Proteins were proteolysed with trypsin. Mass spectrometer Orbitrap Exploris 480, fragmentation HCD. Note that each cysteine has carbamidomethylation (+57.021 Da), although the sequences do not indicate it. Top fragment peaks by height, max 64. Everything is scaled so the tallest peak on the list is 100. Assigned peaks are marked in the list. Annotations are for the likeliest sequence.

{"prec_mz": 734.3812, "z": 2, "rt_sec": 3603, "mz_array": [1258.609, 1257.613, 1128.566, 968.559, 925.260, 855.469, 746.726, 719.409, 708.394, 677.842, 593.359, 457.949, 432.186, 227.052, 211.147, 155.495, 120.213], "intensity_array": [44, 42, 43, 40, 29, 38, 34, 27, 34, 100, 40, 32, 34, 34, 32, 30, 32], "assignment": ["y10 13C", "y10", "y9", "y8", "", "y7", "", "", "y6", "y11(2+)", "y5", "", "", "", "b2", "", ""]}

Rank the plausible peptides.
LPECLFDLGYLK
Probability correct: 0.99

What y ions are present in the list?
y5, y6, y7, y8, y9, y10 and y11.

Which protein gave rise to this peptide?
Actin-related protein 4 (swsn-6, Q9N4N4), residues 310 to 321.

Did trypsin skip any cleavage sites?
Count: 0.